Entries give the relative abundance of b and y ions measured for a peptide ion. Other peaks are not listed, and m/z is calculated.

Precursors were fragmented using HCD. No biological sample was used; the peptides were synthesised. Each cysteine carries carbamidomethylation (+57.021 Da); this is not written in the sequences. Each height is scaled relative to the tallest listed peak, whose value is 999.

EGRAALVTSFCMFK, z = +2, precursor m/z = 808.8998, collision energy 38
147.113 = 999 "y1+"
294.181 = 664 "y2+"
343.172 = 330 "b3+"
425.222 = 550 "y3+"
585.252 = 191 "y4+"
598.331 = 396 "b6+"
697.399 = 311 "b7+"
798.447 = 376 "b8+"
885.479 = 490 "b9+"
1032.547 = 575 "b10+"
1192.578 = 441 "b11+"

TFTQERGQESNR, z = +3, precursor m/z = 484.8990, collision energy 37
175.119 = 90 "y1+"
249.123 = 77 "b2+"
289.162 = 18 "y2+"
350.171 = 4 "b3+"
376.194 = 100 "y3+"
423.712 = 93 "y7++"
488.234 = 112 "y8++"
505.237 = 50 "y4+"
552.263 = 199 "y9++"
602.787 = 999 "y10++"
633.295 = 20 "y5+"
676.321 = 129 "y11++"
690.317 = 103 "y6+"
948.453 = 7 "b8+"

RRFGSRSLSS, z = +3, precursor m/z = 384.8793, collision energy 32
106.050 = 999 "y1+"
157.108 = 232 "b2++"
193.082 = 508 "y2+"
380.720 = 190 "b6++"
480.778 = 227 "b8++"
693.353 = 134 "y7+"
840.421 = 256 "y8+"

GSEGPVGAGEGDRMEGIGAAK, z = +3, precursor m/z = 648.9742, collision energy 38
145.061 = 319 "b2+"
147.113 = 583 "y1+"
218.150 = 347 "y2+"
230.150 = 76 "y5++"
274.103 = 119 "b3+"
289.187 = 129 "y3+"
331.125 = 91 "b4+"
346.208 = 307 "y4+"
516.314 = 131 "y6+"
552.777 = 88 "y11++"
617.298 = 54 "y12++"
645.809 = 241 "y13++"
681.328 = 162 "y14++"
709.838 = 999 "y15++"
759.372 = 259 "y16++"
807.899 = 151 "y17++"
836.410 = 148 "y18++"
932.498 = 55 "y9+"
1104.547 = 68 "y11+"
1290.611 = 121 "y13+"
1418.669 = 117 "y15+"
1517.738 = 41 "y16+"

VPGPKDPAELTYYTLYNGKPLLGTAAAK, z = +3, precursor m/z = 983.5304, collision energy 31
147.113 = 212 "y1+"
197.128 = 131 "b2+"
218.150 = 241 "y2+"
254.150 = 22 "b3+"
289.187 = 155 "y3+"
351.203 = 27 "b4+"
360.224 = 94 "y4+"
421.261 = 34 "y9++"
461.272 = 28 "y5+"
479.298 = 65 "b5+"
502.774 = 92 "b10++"
518.293 = 228 "y6+"
553.298 = 269 "b11++"
570.840 = 53 "y12++"
594.325 = 237 "b6+"
631.377 = 115 "y7+"
634.830 = 201 "b12++"
716.361 = 128 "b13++"
759.438 = 157 "y15++"
762.414 = 104 "b8+"
766.885 = 166 "b14++"
823.427 = 76 "b15++"
840.970 = 65 "y16++"
841.514 = 999 "y9+"
891.457 = 169 "b9+"
922.501 = 40 "y17++"
969.609 = 69 "y10+"
1004.541 = 163 "b10+"
1026.631 = 256 "y11+"
1054.539 = 60 "b19++"
1105.589 = 226 "b11+"
1129.607 = 39 "y21++"
1140.674 = 295 "y12+"
1178.133 = 122 "y22++"
1235.647 = 53 "y23++"
1268.652 = 141 "b12+"
1303.737 = 321 "y13+"
1330.702 = 44 "b25++"
1401.739 = 39 "b27++"
1416.821 = 92 "y14+"
1431.715 = 99 "b13+"
1517.869 = 131 "y15+"
1532.763 = 48 "b14+"
1645.847 = 44 "b15+"
1680.932 = 41 "y16+"

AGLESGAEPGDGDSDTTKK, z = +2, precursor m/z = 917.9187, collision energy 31
129.066 = 4 "b2+"
147.113 = 17 "y1+"
242.150 = 98 "b3+"
275.208 = 27 "y2+"
371.193 = 82 "b4+"
376.255 = 17 "y3+"
458.225 = 49 "b5+"
477.303 = 67 "y4+"
515.246 = 46 "b6+"
560.759 = 70 "y11++"
586.283 = 120 "b7+"
592.330 = 22 "y5+"
625.281 = 9 "y12++"
660.799 = 4 "y13++"
679.362 = 98 "y6+"
689.310 = 22 "y14++"
715.326 = 218 "b8+"
732.826 = 102 "y15++"
794.389 = 18 "y7+"
797.347 = 57 "y16++"
812.378 = 5 "b9+"
844.866 = 3 "b18++"
851.411 = 182 "y8+"
853.889 = 25 "y17++"
869.400 = 5 "b10+"
882.400 = 18 "y18++"
966.437 = 40 "y9+"
984.427 = 22 "b11+"
1023.459 = 58 "y10+"
1120.512 = 999 "y11+"
1156.475 = 9 "b13+"
1249.554 = 121 "y12+"
1320.591 = 57 "y13+"
1358.534 = 3 "b15+"
1377.613 = 94 "y14+"
1464.645 = 90 "y15+"
1593.688 = 11 "y16+"

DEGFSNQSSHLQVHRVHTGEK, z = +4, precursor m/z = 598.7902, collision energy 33
147.113 = 194 "y1+"
245.077 = 865 "b2+"
276.155 = 34 "y2+"
276.156 = 34 "y7+++"
302.098 = 392 "b3+"
333.177 = 88 "y3+"
434.225 = 139 "y4+"
480.932 = 37 "y12+++"
482.260 = 79 "y8++"
531.794 = 95 "y9++"
571.283 = 117 "y5+"
581.640 = 92 "y15+++"
595.823 = 135 "y10++"
619.654 = 259 "y16+++"
648.665 = 999 "y17+++"
652.365 = 271 "y11++"
670.352 = 103 "y6+"
697.688 = 198 "y18+++"
716.695 = 566 "y19+++"
720.895 = 247 "y12++"
764.411 = 362 "y13++"
807.927 = 869 "y14++"
826.453 = 44 "y7+"
871.956 = 277 "y15++"
928.977 = 303 "y16++"
963.512 = 202 "y8+"
972.493 = 421 "y17++"
1062.580 = 69 "y9+"
1190.639 = 75 "y10+"
1303.723 = 33 "y11+"

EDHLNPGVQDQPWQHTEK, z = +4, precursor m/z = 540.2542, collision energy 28
147.113 = 173 "y1+"
276.155 = 56 "y2+"
305.135 = 100 "b5++"
353.661 = 116 "b6++"
377.203 = 161 "y3+"
382.172 = 492 "b7++"
431.706 = 199 "b8++"
432.870 = 86 "y10+++"
463.230 = 789 "y7++"
465.893 = 30 "y11+++"
495.220 = 192 "b4+"
514.262 = 313 "y4+"
517.251 = 414 "y13+++"
527.259 = 165 "y8++"
584.773 = 324 "y9++"
609.263 = 999 "b5+"
642.321 = 185 "y5+"
648.802 = 605 "y10++"
698.336 = 369 "y11++"
726.847 = 172 "y12++"
763.337 = 998 "b7+"
775.373 = 90 "y13++"
828.400 = 143 "y6+"
862.405 = 185 "b8+"
925.453 = 878 "y7+"
1053.511 = 19 "y8+"
1168.538 = 120 "y9+"

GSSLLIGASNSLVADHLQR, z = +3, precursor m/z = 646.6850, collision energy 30
145.061 = 19 "b2+"
175.119 = 122 "y1+"
232.093 = 80 "b3+"
303.178 = 58 "y2+"
345.177 = 204 "b4+"
416.262 = 44 "y3+"
419.730 = 28 "y7++"
458.261 = 228 "b5+"
476.272 = 32 "y8++"
519.788 = 29 "y9++"
553.320 = 208 "y4+"
571.345 = 40 "b6+"
576.810 = 104 "y10++"
620.326 = 200 "y11++"
655.844 = 118 "y12++"
668.347 = 136 "y5+"
684.355 = 999 "y13++"
739.385 = 411 "y6+"
740.897 = 694 "y14++"
797.439 = 258 "y15++"
838.453 = 396 "y7+"
853.981 = 29 "y16++"
951.537 = 107 "y8+"
1038.569 = 92 "y9+"
1152.612 = 45 "y10+"
1239.644 = 40 "y11+"
1367.703 = 36 "y13+"

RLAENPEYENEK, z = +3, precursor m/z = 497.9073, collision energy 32
147.113 = 44 "y1+"
235.640 = 9 "b4++"
270.192 = 33 "b2+"
276.155 = 35 "y2+"
292.661 = 18 "b5++"
341.188 = 10 "b6++"
341.230 = 151 "b3+"
341.656 = 11 "y5++"
390.198 = 113 "y3+"
405.709 = 3 "b7++"
454.703 = 336 "y7++"
470.272 = 358 "b4+"
519.241 = 98 "y4+"
584.315 = 999 "b5+"
681.368 = 2 "b6+"
682.304 = 513 "y5+"
810.410 = 50 "b7+"
811.347 = 147 "y6+"
908.400 = 89 "y7+"

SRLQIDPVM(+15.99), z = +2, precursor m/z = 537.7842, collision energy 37
166.053 = 614 "y1+"
243.145 = 14 "b4++"
244.140 = 34 "b2+"
265.122 = 67 "y2+"
299.687 = 5 "b5++"
357.224 = 21 "b3+"
362.174 = 104 "y3+"
405.727 = 20 "b7++"
477.201 = 15 "y4+"
485.283 = 166 "b4+"
598.367 = 94 "b5+"
713.394 = 999 "b6+"
810.447 = 113 "b7+"
909.515 = 128 "b8+"

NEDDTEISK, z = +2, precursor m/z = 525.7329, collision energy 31
147.113 = 149 "y1+"
234.145 = 606 "y2+"
244.093 = 276 "b2+"
289.163 = 7 "y5++"
347.229 = 283 "y3+"
359.120 = 33 "b3+"
468.711 = 6 "y8++"
474.147 = 8 "b4+"
476.271 = 164 "y4+"
577.319 = 271 "y5+"
692.346 = 402 "y6+"
704.237 = 15 "b6+"
807.373 = 999 "y7+"
936.416 = 152 "y8+"

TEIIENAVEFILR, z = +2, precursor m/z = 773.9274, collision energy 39
175.119 = 305 "y1+"
231.098 = 999 "b2+"
288.203 = 64 "y2+"
344.182 = 241 "b3+"
401.287 = 34 "y3+"
548.355 = 118 "y4+"
677.398 = 83 "y5+"
776.466 = 99 "y6+"
847.504 = 83 "y7+"
961.547 = 164 "y8+"
1090.589 = 205 "y9+"
1203.673 = 115 "y10+"
1316.757 = 43 "y11+"

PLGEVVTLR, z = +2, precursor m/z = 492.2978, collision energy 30
175.119 = 97 "y1+"
211.144 = 309 "b2+"
268.166 = 67 "b3+"
389.251 = 32 "y3+"
397.208 = 58 "b4+"
488.319 = 125 "y4+"
587.388 = 129 "y5+"
595.345 = 32 "b6+"
716.430 = 37 "y6+"
773.452 = 999 "y7+"
886.536 = 356 "y8+"